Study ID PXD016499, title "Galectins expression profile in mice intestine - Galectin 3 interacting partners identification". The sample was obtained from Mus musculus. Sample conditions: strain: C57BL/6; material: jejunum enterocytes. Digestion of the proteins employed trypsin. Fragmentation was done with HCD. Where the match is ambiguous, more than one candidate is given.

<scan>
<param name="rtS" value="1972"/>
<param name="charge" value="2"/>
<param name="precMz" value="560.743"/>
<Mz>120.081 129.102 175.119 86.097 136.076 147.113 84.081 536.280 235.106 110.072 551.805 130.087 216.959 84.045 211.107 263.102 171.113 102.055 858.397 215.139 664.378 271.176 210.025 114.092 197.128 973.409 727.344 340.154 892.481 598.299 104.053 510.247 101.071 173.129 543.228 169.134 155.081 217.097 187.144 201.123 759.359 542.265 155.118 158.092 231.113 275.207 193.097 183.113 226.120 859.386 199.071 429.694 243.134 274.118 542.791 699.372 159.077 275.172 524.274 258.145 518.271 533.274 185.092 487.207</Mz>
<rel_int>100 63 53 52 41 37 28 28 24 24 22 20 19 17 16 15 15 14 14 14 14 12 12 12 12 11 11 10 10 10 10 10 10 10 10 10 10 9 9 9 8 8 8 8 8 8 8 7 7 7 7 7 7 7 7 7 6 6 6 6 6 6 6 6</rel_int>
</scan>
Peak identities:
Imm-E-H2O	84.045
Imm-K-NH3	84.081
Imm-E	102.055
Imm-M	104.053
Imm-F	120.081
y1-H2O	129.102
y1-NH3	130.087
Imm-Y	136.076
y1	147.113
a2	235.106
b2	263.102
y2	275.207
y6++	429.694
y7++	487.207
y4	598.299
y5	727.344
y7	973.409
Peptide candidates:
  FDMEC(+57.02)YKK (very strong, 99%)
Modified residues: carbamidomethylation on C5 | Formula: C49H73N11O15S2 | Monoisotopic mass: 1119.4729 Da | Share of listed intensity explained: 43% | Source protein: Cytochrome P450 3A11 (Cyp3a11, Q64459) | Taxon: Mus musculus | Stretches of unproven order: C5-Y6